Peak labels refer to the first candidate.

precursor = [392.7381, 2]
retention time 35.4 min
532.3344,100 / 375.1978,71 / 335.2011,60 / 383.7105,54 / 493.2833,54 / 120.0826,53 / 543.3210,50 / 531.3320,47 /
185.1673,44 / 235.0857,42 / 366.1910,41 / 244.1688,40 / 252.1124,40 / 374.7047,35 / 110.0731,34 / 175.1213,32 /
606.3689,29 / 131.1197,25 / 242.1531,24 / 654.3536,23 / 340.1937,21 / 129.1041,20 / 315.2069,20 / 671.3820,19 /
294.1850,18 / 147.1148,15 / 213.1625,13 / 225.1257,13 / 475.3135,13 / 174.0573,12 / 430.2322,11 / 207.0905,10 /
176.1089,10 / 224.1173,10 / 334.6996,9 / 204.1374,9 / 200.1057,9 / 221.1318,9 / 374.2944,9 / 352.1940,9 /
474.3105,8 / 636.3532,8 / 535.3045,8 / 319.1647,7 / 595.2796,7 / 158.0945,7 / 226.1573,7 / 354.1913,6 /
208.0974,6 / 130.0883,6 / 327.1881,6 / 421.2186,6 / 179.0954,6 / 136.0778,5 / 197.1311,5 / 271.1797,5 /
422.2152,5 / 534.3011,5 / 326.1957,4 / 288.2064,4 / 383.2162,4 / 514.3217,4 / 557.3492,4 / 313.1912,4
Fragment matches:
147.11 y1
244.17 y2
315.21 y3
430.23 y4
543.32 y5
671.38 y6
242.15 b2
129.10 y1-H2O
130.09 y1-NH3
226.16 y2-H2O
654.35 y6-NH3
327.19 y6-H2O 2+
225.13 b2-NH3
Top candidate: LQIDAPK - confident, 99%
Modified residues: none | Molecular formula: C35H61N9O11 | Precursor mass error: +16.0 ppm | Explained intensity: 20% | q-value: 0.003

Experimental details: Recorded for this sample: material: bacterial cells; medium: meat simulation medium; time: exponential growth phase. Digested with trypsin. Instrument: Q Exactive HF-X (fragmentation by HCD).